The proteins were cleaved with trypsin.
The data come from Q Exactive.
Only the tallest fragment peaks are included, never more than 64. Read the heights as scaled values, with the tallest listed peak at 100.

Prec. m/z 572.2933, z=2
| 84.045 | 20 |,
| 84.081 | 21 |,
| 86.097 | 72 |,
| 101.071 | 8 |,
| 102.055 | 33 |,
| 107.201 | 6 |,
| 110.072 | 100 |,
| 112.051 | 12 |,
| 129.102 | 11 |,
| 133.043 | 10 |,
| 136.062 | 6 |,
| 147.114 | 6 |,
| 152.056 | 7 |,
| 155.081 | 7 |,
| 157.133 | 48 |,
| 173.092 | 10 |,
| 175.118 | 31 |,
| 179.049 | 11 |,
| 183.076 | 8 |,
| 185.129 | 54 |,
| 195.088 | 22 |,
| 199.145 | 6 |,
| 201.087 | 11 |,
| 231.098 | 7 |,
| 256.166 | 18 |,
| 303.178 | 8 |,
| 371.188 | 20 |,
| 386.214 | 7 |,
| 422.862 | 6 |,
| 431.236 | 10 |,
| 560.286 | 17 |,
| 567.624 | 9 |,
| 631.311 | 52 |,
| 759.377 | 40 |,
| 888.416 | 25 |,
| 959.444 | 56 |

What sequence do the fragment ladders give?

Precursor (2+) at m/z 572.2933: neutral mass 1142.572 Da.

y series (read from the C-terminus; start 19.018, water plus a proton):
y1 175.118: +156.100 = R
y2 303.178: +128.060 = Q
y3 431.236: +128.058 = Q
y4 560.286: +129.050 = E
y5 631.311: +71.025 = A
y6 759.377: +128.066 = Q
y7 888.416: +129.039 = E
y8 959.444: +71.028 = A
Beyond the last y ion, up to the whole peptide (MH+): 184.14 = a gap that may be A + L/I (this step gives no order)

Beginning at a proton (1.007), read the b ions from the N-terminus:
b2 185.129: +184.122 = a gap that may be A + L/I (this step gives no order)
b3 256.166: +71.037 = A

What the steps support is <gap 184.122>AEQAEQQR; they leave the rest open.

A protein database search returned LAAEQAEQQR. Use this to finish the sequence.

184.122 = LA (calculated 184.121)
Peptide mass: 1142.568 Da (calculated).

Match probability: 99%
Assigned peaks:
175.118 y1
303.178 y2
431.236 y3
560.286 y4
631.311 y5
759.377 y6
888.416 y7
959.444 y8
185.129 b2
256.166 b3
371.188 y6-H2O^2
157.133 a2
173.092 AE-CO internal
183.076 AE-H2O internal
201.087 AE internal
84.045 E-H2O immonium
86.097 L/I immonium
101.071 Q immonium
102.055 E immonium